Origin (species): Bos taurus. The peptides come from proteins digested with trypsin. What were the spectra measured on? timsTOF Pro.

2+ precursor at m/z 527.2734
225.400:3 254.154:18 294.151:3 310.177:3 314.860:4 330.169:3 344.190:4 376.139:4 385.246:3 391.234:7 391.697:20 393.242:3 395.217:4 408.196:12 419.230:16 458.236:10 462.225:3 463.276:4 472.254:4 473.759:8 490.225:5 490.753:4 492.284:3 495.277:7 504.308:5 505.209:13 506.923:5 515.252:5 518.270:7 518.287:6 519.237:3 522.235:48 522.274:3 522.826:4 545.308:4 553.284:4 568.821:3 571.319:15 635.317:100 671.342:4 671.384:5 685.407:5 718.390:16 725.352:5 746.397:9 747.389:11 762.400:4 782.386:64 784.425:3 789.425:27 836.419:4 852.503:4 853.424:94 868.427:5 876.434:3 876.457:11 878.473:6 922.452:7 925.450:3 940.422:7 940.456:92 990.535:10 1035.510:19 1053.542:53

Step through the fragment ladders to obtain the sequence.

Precursor m/z = 527.2734, charge = 2+, neutral mass = 1052.532 Da.

y series from the C-terminal end, starting value H2O + H+ (19.018):
y2 294.151: +275.133 = a gap, perhaps F + Q, or K + M(+15.99)
y3 408.196: +114.045 = N
y4 522.235: +114.039 = N
y5 635.317: +113.082 = L/I
y6 782.386: +147.069 = F
y7 853.424: +71.038 = A
y8 940.456: +87.032 = S
Mass difference, last y ion to MH+: 113.08 = L/I

Partial sequence: LSAFLNN[275.133]. Mass does not tell L from I, so L stands for either.

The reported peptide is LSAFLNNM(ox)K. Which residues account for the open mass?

The gap of 275.133 is M(ox)K, calculated 275.130.
Its calculated mass is 1052.532 Da, and the precursor gives 1052.532.

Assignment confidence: almost certain, 99%
Peak annotations:
635.317: y5
853.424: y7
940.456: y8
782.386: y6
1053.542: parent
522.235: y4
789.425: y7-CH4SO
391.697: y6 2+
254.154: b3-H2O
419.230: b4
718.390: y6-CH4SO
571.319: y5-CH4SO
505.209: y4-NH3
408.196: y3
876.457: y8-CH4SO
458.236: y4-CH4SO
518.270: parent-H2O 2+
922.452: y8-H2O
391.234: a4
495.277: parent-CH4SO 2+
344.190: y3-CH4SO
294.151: y2